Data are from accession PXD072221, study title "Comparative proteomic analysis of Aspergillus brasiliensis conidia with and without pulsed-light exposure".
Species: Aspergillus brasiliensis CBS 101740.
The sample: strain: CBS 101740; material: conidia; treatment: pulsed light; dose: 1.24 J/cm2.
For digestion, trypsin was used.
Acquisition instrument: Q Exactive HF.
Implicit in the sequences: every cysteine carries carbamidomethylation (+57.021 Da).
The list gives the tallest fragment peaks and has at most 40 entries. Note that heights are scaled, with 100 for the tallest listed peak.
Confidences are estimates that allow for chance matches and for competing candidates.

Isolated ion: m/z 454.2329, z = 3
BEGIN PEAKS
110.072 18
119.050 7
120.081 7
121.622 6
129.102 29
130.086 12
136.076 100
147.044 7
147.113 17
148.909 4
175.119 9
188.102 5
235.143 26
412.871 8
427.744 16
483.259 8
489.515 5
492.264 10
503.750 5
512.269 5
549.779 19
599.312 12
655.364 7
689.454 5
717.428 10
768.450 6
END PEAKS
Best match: YVDEHSKNQLK
Posterior probability: 99%
Alternatives: none in contention
Calculated mass: 1359.6783 Da
Intensity explained: 76%
Cleavages seen: 6 of 10
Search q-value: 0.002
Protein's organism: Aspergillus brasiliensis
Measured neutral mass: 1359.677 Da
Annotation: 147.113 y1 +K, 717.428 y6, 427.744 y7²⁺ +H, 492.264 y8²⁺ +E, 549.779 y9²⁺ +D, 599.312 y10²⁺ +V, 129.102 y1-H2O, 130.086 y1-NH3, 483.259 y8-H2O²⁺, 235.143 a2, 110.072 imm(H), 136.076 imm(Y)